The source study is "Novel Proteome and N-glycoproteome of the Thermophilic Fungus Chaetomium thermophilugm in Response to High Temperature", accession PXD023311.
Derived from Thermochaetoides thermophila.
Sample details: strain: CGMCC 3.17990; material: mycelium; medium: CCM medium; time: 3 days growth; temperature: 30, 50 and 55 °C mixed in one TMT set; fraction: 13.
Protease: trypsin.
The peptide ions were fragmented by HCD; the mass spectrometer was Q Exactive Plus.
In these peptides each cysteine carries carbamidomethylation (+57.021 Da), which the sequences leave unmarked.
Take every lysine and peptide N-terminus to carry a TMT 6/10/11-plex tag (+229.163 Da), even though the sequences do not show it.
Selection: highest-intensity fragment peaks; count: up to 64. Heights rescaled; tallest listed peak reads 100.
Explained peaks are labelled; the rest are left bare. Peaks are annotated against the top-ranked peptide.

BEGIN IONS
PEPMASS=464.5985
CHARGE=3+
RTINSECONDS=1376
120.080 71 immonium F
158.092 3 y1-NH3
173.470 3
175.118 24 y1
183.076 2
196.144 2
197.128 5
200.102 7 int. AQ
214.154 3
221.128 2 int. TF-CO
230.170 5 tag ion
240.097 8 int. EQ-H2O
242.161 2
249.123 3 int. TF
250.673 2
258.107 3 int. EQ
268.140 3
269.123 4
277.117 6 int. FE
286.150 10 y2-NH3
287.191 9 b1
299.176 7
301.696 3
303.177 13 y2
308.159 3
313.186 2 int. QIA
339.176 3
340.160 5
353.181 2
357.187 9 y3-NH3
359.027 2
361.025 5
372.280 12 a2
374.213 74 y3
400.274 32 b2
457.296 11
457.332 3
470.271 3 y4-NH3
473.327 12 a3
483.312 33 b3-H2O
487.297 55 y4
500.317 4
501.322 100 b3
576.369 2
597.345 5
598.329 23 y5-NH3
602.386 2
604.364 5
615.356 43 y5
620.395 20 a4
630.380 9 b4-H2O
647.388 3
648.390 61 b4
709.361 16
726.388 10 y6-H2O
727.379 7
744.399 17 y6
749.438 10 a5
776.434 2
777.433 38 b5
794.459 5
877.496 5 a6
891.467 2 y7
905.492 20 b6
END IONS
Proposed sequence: GLTFEQIAQR
Confidence: 0.99
PTMs: only the fixed ones; Calculated monoisotopic mass: 1390.7772 Da; Share of listed intensity explained: 86%; Protein match: Cyanate hydratase (cyn1, G0SGF2); Precursor neutral mass: 1390.774 Da; Order not fixed by the main ion series: none